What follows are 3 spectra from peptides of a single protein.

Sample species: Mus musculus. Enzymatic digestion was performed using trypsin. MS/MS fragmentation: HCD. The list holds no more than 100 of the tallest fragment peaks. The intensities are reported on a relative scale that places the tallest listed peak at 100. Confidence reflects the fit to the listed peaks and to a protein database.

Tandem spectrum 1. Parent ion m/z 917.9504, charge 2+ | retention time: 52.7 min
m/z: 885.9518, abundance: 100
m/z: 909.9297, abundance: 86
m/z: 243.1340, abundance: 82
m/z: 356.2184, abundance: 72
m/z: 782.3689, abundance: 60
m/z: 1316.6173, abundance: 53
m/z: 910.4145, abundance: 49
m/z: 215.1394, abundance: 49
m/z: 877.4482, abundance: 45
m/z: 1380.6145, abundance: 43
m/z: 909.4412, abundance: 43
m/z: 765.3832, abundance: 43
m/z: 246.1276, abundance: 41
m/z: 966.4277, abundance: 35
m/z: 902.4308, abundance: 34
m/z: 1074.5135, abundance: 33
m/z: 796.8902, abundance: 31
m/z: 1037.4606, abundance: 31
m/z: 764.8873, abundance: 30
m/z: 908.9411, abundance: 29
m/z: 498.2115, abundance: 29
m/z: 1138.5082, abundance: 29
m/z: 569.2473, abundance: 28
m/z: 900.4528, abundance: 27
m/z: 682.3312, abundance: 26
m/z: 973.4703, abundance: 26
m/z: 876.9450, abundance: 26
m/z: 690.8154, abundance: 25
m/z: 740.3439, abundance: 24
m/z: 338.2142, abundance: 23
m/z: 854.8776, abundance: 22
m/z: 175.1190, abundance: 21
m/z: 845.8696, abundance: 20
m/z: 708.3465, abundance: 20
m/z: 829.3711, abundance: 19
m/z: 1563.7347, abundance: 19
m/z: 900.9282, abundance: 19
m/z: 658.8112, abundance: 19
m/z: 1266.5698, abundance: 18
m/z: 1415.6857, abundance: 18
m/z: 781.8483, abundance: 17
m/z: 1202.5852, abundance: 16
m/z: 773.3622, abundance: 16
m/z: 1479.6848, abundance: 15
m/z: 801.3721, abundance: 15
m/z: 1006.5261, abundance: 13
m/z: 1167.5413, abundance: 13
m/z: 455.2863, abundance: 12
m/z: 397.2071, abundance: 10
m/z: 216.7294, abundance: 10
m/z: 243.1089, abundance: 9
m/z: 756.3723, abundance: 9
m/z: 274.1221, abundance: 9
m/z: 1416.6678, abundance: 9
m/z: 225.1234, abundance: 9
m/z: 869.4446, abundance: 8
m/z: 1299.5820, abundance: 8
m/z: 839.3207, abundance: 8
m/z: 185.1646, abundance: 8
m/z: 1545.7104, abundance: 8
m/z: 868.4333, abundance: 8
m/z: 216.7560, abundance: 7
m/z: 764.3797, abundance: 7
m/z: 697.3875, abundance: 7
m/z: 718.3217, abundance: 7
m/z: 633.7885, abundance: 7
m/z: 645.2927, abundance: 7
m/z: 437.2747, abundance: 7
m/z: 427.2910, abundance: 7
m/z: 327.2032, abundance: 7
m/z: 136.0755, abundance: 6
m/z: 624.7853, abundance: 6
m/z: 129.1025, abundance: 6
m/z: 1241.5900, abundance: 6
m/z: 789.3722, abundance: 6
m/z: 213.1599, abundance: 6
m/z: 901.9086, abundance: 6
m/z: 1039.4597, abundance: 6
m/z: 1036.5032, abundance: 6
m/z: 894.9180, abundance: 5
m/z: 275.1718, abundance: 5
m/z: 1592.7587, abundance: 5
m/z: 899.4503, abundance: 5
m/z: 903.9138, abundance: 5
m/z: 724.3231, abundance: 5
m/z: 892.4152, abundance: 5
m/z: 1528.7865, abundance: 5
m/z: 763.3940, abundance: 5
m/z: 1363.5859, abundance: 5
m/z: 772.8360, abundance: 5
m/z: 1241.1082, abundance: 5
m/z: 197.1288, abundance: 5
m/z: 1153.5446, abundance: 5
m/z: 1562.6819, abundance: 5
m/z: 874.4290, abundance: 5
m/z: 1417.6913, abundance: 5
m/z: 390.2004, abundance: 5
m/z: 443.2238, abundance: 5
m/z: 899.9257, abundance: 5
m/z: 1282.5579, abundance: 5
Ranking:
  EILVNQTAHM[+15.9949]LAC[+57.0215]YR: secure
Fragment ions:
136.0755  Imm-Y
175.1190  y1
215.1394  a2
225.1234  b2-H2O
243.1340  b2
327.2032  internal-LVN
356.2184  b3
427.2910  a4
437.2747  b4-H2O
443.2238  internal-VNQT
455.2863  b4
498.2115  y3
569.2473  y4
624.7853  y10-H2O(2+)
633.7885  y10(2+)
658.8112  y11-CH4SO(2+)
682.3312  y5
690.8154  y11(2+)
697.3875  b6
708.3465  y12-CH4SO(2+)
740.3439  y12(2+)
764.8873  y13-CH4SO(2+)
765.3832  y13-CH4SO(2+) M+1
796.8902  y13(2+)
829.3711  y6
885.9518  prec-CH4SO(2+)
902.4308  y7-CH4SO
908.9411  prec-H2O(2+)
909.4412  prec-NH3(2+)
966.4277  y7
973.4703  y8-CH4SO
1006.5261  b9
1037.4606  y8
1074.5135  y9-CH4SO
1138.5082  y9
1266.5698  y10
1316.6173  y11-CH4SO
1363.5859  y11-NH3
1380.6145  y11
1415.6857  y12-CH4SO
1479.6848  y12
1592.7587  y13

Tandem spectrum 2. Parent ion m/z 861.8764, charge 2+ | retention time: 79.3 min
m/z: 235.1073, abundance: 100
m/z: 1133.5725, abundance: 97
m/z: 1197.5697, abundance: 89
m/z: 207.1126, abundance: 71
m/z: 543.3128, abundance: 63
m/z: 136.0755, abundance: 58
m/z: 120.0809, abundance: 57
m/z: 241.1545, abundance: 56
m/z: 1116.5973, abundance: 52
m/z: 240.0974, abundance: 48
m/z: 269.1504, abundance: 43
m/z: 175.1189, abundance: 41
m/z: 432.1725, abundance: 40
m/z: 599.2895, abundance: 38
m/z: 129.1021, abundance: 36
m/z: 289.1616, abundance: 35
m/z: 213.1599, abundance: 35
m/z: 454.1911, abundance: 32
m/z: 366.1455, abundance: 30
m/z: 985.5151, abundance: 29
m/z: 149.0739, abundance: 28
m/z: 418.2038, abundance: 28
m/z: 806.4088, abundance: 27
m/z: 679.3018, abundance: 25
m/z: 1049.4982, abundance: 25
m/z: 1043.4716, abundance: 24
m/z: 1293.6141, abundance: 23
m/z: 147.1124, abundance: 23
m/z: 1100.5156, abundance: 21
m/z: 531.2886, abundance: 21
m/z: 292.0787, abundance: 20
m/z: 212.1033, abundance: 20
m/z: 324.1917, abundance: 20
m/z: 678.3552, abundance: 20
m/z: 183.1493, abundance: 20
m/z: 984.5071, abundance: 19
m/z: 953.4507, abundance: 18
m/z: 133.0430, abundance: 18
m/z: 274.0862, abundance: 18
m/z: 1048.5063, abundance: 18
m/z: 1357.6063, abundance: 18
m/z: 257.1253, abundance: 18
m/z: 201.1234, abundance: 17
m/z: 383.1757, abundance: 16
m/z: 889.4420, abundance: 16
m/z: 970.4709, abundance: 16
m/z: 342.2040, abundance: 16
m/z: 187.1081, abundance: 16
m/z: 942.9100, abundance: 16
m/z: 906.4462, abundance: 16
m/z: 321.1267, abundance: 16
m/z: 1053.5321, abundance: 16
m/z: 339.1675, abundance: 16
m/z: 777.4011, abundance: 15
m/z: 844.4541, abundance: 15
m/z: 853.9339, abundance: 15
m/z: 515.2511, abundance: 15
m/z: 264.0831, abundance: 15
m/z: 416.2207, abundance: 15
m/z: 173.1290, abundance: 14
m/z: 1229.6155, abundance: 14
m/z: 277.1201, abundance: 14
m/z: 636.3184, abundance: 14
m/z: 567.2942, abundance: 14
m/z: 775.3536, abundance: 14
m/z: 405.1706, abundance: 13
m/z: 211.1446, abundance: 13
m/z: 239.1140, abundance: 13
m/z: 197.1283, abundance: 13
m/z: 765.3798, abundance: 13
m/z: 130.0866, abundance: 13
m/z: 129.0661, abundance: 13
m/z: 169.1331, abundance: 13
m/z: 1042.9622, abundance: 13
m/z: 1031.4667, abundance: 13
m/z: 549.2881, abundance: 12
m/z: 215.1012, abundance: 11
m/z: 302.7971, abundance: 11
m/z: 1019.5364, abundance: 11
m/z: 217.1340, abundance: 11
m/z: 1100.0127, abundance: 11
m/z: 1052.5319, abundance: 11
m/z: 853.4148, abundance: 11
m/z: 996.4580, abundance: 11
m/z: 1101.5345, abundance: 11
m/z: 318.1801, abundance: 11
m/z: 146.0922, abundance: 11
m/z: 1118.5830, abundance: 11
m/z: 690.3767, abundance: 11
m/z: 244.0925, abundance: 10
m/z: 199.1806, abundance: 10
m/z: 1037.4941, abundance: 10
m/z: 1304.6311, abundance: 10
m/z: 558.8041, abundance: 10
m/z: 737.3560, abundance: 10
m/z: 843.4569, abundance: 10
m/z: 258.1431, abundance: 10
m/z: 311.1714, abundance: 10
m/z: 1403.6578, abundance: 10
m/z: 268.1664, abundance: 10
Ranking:
  AYMC[+57.0215]PFM[+15.9949]QFIEGGR: secure
Fragment ions:
120.0809  Imm-F
133.0430  Imm-C(cam)
136.0755  Imm-Y
175.1189  y1
207.1126  a2
235.1073  b2
244.0925  internal-EGG
289.1616  y3
366.1455  b3
418.2038  y4
531.2886  y5
599.2895  y10(2+)
678.3552  y6
679.3018  y11(2+)
806.4088  y7
953.4507  y8
1100.5156  y9
1133.5725  y10-CH4SO
1197.5697  y10
1357.6063  y11

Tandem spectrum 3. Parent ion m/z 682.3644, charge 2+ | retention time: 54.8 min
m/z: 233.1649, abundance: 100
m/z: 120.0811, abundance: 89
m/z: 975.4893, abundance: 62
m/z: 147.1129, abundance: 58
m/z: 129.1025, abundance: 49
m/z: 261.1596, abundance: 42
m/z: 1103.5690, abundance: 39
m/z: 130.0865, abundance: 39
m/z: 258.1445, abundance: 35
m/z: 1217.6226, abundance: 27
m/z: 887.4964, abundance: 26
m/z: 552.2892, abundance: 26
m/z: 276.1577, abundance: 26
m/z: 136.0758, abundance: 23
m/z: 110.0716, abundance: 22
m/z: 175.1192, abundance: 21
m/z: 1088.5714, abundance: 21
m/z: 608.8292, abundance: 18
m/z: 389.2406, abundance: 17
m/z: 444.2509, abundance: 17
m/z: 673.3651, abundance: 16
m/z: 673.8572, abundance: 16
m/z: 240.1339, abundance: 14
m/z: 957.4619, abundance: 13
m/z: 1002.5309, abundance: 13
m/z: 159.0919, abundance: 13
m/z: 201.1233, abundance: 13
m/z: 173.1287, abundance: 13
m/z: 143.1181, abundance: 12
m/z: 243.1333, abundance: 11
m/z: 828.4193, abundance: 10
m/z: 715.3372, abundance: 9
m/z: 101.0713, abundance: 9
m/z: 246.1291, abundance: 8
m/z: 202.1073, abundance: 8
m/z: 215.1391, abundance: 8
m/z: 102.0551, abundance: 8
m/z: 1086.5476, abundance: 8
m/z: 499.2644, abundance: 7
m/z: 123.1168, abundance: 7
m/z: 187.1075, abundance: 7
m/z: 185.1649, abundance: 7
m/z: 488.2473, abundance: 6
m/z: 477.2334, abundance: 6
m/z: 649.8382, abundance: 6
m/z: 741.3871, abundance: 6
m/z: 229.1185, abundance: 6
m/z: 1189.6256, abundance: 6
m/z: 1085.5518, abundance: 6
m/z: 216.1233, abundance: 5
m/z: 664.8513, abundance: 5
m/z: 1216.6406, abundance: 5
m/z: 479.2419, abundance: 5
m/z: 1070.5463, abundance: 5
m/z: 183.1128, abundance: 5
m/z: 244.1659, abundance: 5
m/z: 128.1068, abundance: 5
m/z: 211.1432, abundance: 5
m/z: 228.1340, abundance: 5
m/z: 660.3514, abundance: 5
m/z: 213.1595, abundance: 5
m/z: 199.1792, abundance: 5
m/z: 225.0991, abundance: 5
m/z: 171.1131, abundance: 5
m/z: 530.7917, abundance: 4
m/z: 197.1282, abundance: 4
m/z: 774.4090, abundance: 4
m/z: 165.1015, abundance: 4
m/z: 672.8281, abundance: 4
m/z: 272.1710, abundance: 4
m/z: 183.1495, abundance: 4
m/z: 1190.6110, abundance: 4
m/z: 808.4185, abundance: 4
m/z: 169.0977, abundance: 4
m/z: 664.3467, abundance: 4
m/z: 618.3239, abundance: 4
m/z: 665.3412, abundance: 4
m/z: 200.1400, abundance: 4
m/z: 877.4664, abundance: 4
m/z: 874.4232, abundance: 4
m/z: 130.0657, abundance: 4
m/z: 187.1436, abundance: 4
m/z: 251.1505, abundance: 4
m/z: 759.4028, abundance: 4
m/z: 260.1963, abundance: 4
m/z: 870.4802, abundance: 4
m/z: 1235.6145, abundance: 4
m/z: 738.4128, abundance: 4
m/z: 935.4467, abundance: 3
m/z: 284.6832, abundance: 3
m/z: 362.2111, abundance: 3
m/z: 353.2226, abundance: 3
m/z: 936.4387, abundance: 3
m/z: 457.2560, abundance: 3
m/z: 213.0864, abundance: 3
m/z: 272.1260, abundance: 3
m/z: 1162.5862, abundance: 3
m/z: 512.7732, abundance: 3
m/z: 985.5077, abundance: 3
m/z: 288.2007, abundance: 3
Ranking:
  FLTDLRNDIEK: secure
Fragment ions:
102.0551  Imm-E
120.0811  Imm-F
129.1025  y1-H2O
130.0865  y1-NH3
147.1129  y1
187.1436  internal-LT-CO
197.1282  internal-LT-H2O
201.1233  internal-DL-CO
215.1391  internal-LT
229.1185  internal-DL
233.1649  a2
243.1333  internal-IE
258.1445  y2-H2O
261.1596  b2
276.1577  y2
362.2111  b3
389.2406  y3
444.2509  y7(2+)
477.2334  b4
479.2419  b8-H2O(2+)
488.2473  b8(2+)
499.2644  internal-DLRN
552.2892  y9(2+)
608.8292  y10(2+)
673.3651  prec-H2O(2+)
673.8572  prec-NH3(2+)
774.4090  y6
887.4964  y7
975.4893  b8
985.5077  y8-NH3
1002.5309  y8
1085.5518  y9-H2O
1086.5476  y9-NH3
1088.5714  b9
1103.5690  y9
1189.6256  a10
1216.6406  y10
1217.6226  b10

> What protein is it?
SEC24 homolog D, COPII coat complex component (Sec24d, Q6NXL1).

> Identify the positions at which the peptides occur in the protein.
AYMCPFMQFIEGGR (368-381), FLTDLRNDIEK (673-683), EILVNQTAHMLACYR (807-821).

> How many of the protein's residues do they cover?
40 of 1032 amino acid residues (4%).